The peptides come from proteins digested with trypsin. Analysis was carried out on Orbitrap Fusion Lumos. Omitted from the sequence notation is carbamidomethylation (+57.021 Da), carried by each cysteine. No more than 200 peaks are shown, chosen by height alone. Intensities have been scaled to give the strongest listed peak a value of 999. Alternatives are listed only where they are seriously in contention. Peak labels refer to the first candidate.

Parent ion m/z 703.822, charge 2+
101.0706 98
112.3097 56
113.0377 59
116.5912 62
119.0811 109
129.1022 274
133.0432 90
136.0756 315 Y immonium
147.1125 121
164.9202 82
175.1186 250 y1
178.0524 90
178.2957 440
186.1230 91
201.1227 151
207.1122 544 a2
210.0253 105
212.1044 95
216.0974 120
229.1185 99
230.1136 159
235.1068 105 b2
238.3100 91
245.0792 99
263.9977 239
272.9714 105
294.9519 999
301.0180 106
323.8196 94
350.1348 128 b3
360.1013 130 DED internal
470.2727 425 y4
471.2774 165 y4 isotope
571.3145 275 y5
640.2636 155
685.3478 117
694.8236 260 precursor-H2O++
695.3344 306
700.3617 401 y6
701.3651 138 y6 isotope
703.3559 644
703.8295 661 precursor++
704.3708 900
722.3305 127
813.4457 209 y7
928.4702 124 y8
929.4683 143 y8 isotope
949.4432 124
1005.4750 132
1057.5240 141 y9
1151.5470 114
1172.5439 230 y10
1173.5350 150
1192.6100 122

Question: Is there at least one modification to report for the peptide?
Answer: No modifications to list.

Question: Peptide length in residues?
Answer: A total of 12 residues.

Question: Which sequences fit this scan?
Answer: {"AYDEDIETPPTR": "99%"}

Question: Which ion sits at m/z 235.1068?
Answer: That peak, m/z 235.1068, is b2: the first 2 residues (AY), charge 1+.